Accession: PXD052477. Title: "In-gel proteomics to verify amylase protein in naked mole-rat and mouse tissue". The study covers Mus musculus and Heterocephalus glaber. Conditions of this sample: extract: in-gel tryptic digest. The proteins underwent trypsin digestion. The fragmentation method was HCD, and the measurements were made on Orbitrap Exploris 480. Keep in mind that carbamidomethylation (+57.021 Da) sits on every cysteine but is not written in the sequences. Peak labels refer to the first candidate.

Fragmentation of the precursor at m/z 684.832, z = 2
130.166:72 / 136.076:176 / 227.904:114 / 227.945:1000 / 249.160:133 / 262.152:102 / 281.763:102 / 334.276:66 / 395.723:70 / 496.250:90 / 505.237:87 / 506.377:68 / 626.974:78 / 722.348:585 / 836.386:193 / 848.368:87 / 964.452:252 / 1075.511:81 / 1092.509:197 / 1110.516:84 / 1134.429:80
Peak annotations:
262.152: y2
496.250: y4
722.348: y6
836.386: y7
964.452: y8
1092.509: y9
249.160: a2
136.076: Y immonium
Peptide candidates:
#1 IYQQNPEAYSR (confidence 99%)
Modifications: none
Bonds covered: 6 of 10
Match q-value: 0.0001
From protein: Xylulose kinase (Xylb, A0AAX6NRD3)
Neutral mass: 1367.649 Da